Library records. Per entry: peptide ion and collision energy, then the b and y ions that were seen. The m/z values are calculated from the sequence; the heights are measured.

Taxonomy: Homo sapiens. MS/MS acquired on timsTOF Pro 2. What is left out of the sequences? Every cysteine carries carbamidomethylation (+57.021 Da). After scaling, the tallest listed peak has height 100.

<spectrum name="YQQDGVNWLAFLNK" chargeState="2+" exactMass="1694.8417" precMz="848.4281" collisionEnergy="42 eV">
<mz>261.1557 292.1292 420.1878 521.3082 535.2147 592.3453 705.4294 805.3475 891.5087 991.4268 1005.5516 1104.5109 1161.6415 1276.6685 1404.7271</mz>
<relInt>68 49 67 100 75 17 86 54 58 50 74 46 22 18 46</relInt>
<assignment>"y2+" "b2+" "b3+" "y4+" "b4+" "y5+" "y6+" "b7+" "y7+" "b8+" "y8+" "b9+" "y10+" "y11+" "y12+"</assignment>
</spectrum>

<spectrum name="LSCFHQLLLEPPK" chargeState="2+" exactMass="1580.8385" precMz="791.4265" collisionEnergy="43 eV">
<mz>244.1656 341.2183 645.2814 696.4291 773.3399 809.5131 886.4240 937.5717 999.5081 1074.6306 1112.5922</mz>
<relInt>66 58 95 68 100 72 55 79 59 45 55</relInt>
<assignment>"y2+" "y3+" "b5+" "y6+" "b6+" "y7+" "b7+" "y8+" "b8+" "y9+" "b9+"</assignment>
</spectrum>

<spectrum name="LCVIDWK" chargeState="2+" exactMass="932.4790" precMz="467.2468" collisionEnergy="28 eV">
<mz>274.1220 333.1921 373.1904 448.2191 486.2745 561.3031 601.3014 660.3715 820.4022</mz>
<relInt>44 40 54 100 45 51 45 63 62</relInt>
<assignment>"b2+" "y2+" "b3+" "y3+" "b4+" "y4+" "b5+" "y5+" "y6+"</assignment>
</spectrum>

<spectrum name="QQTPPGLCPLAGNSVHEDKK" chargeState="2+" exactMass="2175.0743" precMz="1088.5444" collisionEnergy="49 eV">
<mz>275.2078 358.1721 519.2773 656.3362 722.3832 755.4046 1084.5382 1624.8112</mz>
<relInt>80 100 100 77 63 60 25 35</relInt>
<assignment>"y2+" "b3+" "y4+" "y5+" "b7+" "y6+" "y10+" "y15+"</assignment>
</spectrum>

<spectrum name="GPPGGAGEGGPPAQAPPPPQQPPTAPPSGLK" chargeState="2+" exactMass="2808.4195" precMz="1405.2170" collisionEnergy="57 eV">
<mz>598.3559 669.3930 834.3741 964.5462 1002.4639 1130.5225 1201.5596</mz>
<relInt>100 54 51 79 55 40 55</relInt>
<assignment>"y6+" "y7+" "b11+" "y10+" "b13+" "b14+" "b15+"</assignment>
</spectrum>

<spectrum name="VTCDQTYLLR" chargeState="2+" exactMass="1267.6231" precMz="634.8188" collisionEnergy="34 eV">
<mz>401.2871 564.3504 665.3981 793.4567 868.3505 908.4836 1068.5143 1169.5619</mz>
<relInt>43 51 77 25 40 100 30 22</relInt>
<assignment>"y3+" "y4+" "y5+" "y6+" "b7+" "y7+" "y8+" "y9+"</assignment>
</spectrum>

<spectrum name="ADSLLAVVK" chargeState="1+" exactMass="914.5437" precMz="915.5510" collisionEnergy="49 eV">
<mz>274.1034 345.2496 416.2867 500.2715 529.3708 571.3086 670.3770 729.4869 769.4454</mz>
<relInt>56 44 21 50 64 100 47 51 41</relInt>
<assignment>"b3+" "y3+" "y4+" "b5+" "y5+" "b6+" "b7+" "y7+" "b8+"</assignment>
</spectrum>

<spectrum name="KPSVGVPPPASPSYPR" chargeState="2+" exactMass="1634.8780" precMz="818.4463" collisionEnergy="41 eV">
<mz>412.2554 522.2671 568.3453 665.3981 971.4945 1068.5472 1201.6576</mz>
<relInt>39 100 80 66 70 65 54</relInt>
<assignment>"b4+" "y4+" "b6+" "b7+" "y9+" "y10+" "b13+"</assignment>
</spectrum>